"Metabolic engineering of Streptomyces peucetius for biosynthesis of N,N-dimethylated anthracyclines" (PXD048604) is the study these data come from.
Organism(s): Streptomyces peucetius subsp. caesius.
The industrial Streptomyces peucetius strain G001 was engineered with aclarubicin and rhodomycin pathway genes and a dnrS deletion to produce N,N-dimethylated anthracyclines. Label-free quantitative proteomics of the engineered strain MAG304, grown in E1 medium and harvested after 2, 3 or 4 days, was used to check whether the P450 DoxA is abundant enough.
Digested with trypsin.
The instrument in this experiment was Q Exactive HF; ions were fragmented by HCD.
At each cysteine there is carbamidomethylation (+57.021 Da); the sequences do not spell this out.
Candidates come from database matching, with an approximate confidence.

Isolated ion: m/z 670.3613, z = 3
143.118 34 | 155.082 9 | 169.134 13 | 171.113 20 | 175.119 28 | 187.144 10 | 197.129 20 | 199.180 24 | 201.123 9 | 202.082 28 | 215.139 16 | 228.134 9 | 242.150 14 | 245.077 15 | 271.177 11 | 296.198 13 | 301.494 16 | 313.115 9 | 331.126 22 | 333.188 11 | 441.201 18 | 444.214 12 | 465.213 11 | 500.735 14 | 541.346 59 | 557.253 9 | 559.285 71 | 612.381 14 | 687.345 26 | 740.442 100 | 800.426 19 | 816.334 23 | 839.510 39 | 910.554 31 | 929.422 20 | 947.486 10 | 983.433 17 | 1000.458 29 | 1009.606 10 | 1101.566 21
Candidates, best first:
1) NSEIQDEIAVAVAGAPVVAR (99%)
Mods: none; Elemental formula: C86H145N25O30; Error: +1.6 ppm; Bond coverage: 12 of 19
Identified fragments: AV-CO internal (143.118), PV-CO internal (169.134), AV internal (171.113), y1 (175.119), PV internal (197.129), b2 (202.082), VAG internal (228.134), IQ internal (242.150), DE internal (245.077), y5++ (271.177), PVV internal (296.198), b3-H2O (313.115), b3 (331.126), b4 (444.214), y5 (541.346), y6 (612.381), y8 (740.442), b7 (816.334), y9 (839.510), y10 (910.554), b8 (929.422), b9-NH3 (983.433), b9 (1000.458), y11 (1009.606)
Likely co-fragmented peptide: LLDFYAANPGFIQPESAR/3 at m/z 670.34, with y3 (333.188), y5 (559.285), y6 (687.345), y7 (800.426), y10 (1101.566)